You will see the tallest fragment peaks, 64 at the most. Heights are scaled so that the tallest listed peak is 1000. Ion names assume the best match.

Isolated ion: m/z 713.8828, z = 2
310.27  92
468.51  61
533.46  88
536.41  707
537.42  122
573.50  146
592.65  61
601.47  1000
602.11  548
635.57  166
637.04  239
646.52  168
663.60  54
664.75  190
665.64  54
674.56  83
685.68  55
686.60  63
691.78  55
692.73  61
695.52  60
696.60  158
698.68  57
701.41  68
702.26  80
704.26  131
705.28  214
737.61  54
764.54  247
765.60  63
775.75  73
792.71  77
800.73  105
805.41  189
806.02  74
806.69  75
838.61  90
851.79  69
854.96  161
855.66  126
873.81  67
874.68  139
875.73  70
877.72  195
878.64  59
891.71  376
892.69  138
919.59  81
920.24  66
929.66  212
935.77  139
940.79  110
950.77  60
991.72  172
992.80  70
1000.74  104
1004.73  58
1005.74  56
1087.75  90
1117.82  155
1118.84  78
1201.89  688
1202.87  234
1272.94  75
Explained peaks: y_2 +YK 310.27, y_4 +PE 536.41, y_5 +V 635.57, y_6 +E 764.54, y_7 +L 877.72, y_8 +N 991.72, y_10 +PL 1201.89, y_10++ 601.47, y_11 +A 1272.94, y_11++ 637.04, y_12++ +P 685.68, b_7 663.60, b_8 +E 792.71, b_9 +V 891.71, b_11 +PE 1117.82, y_9-NH3 1087.75, b_6-NH3 533.46, b_7-NH3 646.52, b_9-H2O 873.81, b_9-NH3 874.68, precursor-H2O++ 705.28, y_4 13C 537.42, y_6 13C 765.60, b_9-NH3 13C 875.73, y_7 13C 878.64, b_9 13C 892.69, y_8 13C 992.80, b_11 13C 1118.84, y_10 13C 1202.87
Peptide: GPAPLNLEVPEYK
Estimated confidence: 99%
Alternative assignments: -
Modified residues: none | Chemical formula: C66H103N15O20 | Precursor mass error: +0.5 ppm | Backbone bonds with an ion: 9 of 12 | Neutral mass: 1425.751 Da

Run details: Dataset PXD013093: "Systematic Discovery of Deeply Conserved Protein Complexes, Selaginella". Taxonomy: Selaginella moellendorffii. Experimental condition: run type: fraction series; material: green tissue; extract: native protein extract, size exclusion chromatography; fraction: SEC fraction 12. Proteins were subjected to digestion with trypsin. Instrument used: Orbitrap Fusion Lumos. MS2 resolution: low (0.5 m/z tolerance).